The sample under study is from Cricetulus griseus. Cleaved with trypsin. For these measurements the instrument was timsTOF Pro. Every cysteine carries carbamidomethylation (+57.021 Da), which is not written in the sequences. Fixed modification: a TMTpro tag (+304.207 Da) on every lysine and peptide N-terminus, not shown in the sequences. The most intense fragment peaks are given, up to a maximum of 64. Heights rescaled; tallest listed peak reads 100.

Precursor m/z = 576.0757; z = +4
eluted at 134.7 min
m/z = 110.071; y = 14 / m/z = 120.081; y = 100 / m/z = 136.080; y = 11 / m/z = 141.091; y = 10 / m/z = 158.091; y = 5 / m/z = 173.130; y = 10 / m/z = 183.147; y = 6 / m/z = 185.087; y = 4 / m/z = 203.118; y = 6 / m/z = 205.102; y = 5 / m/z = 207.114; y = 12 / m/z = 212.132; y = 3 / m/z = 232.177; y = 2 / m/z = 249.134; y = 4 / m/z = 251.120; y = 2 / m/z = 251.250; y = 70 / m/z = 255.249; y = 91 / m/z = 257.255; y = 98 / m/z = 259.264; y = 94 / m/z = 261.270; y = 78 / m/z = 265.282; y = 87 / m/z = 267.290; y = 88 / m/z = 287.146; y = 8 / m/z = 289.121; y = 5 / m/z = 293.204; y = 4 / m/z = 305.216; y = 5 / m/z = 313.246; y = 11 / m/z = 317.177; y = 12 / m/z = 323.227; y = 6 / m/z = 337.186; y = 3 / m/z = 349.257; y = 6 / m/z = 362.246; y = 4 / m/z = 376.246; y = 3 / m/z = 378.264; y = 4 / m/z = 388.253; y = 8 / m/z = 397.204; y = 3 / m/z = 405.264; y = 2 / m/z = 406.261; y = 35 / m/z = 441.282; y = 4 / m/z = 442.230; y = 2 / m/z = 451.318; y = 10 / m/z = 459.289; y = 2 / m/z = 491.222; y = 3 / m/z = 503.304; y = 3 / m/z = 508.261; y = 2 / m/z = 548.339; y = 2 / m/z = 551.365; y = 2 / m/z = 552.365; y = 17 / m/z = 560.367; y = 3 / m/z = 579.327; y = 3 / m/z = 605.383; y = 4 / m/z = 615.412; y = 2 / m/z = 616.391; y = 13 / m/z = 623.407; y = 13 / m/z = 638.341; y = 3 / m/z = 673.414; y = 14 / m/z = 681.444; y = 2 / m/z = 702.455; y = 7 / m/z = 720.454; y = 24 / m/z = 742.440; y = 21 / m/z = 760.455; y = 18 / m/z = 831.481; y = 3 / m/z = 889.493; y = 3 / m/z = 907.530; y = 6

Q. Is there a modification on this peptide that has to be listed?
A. None.

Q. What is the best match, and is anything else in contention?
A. {"TPIGSFMGSLASQPATK": "99%"}

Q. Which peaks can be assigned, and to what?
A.
120.08  imm F
378.26  a1
406.26  b1
451.32  y1
552.37  y2
605.38  y3-18
616.39  b3
623.41  y3
673.41  b4
702.46  y4-18
720.45  y4
742.44  b5-18
760.46  b5
831.48  y5-17
889.49  b6-18
907.53  b6

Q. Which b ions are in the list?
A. b1, b3, b4, b5 and b6.

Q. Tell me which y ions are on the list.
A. y1, y2, y3 and y4.